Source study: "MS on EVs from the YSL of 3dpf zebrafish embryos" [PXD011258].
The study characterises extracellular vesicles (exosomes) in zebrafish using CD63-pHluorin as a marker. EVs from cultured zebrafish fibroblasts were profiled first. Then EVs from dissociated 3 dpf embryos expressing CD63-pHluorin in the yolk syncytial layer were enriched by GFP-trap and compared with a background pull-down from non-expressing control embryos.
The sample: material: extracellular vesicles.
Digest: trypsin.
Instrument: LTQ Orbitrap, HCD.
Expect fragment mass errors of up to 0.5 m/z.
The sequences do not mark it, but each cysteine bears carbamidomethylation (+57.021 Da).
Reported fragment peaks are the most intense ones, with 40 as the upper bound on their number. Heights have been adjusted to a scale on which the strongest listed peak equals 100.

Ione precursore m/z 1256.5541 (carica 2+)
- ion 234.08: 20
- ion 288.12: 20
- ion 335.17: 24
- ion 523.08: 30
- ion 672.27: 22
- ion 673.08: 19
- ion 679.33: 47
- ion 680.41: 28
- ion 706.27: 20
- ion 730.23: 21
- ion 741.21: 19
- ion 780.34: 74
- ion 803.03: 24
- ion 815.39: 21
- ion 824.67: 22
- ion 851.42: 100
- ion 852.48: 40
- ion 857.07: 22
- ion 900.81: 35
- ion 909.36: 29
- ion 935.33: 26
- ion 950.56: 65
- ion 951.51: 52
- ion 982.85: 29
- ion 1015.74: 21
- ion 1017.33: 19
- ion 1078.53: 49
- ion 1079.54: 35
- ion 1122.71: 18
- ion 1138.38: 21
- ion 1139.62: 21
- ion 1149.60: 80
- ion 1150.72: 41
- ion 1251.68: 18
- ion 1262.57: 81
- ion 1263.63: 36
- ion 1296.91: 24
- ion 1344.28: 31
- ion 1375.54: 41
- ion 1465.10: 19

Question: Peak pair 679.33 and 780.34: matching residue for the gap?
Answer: The residue mass of threonine (T) is 101.05, which matches the gap of 101.01.

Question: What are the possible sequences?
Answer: GDDDSSEAMNDILAQVATNTETSK 0.99

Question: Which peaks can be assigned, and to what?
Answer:
y(8)+ 851.42
y(12)+ 1262.57
y(11)+ 1149.60
y(7)+ 780.34
y(9)+ 950.56
y(10)+ 1078.53
y(6)+ 679.33
y(11)+ M+1 1150.72
y(13)+ 1375.54
y(8)+ M+1 852.48
y(12)+ M+1 1263.63
y(10)+ M+1 1079.54
y(15)++ 803.03
y(3)+ 335.17
y(2)+ 234.08
b(7)+ 706.27
b(3)+ 288.12